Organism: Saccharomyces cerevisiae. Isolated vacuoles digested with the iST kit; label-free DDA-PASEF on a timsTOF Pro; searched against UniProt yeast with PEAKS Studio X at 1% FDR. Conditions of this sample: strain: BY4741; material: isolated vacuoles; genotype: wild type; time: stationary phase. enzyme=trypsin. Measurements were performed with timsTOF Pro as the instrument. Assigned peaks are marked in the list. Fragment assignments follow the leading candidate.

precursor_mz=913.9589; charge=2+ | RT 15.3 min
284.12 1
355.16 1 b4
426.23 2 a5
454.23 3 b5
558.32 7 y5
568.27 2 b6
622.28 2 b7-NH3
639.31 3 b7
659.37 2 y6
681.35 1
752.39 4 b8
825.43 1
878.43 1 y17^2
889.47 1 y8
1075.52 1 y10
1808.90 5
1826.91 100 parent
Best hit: APADVNAIADETTPLNSK
Confidence: 0.99
Competing matches: none found
Modified residues: none | Formula: C77H127N21O30 | Theoretical neutral mass: 1825.9058 Da | Matched intensity: 94% | Bond coverage: 9 of 17 | Source protein: Iron transporter SMF3 (SMF3, Q12078) | Protein's organism: Saccharomyces cerevisiae | Measured neutral mass: 1825.903 Da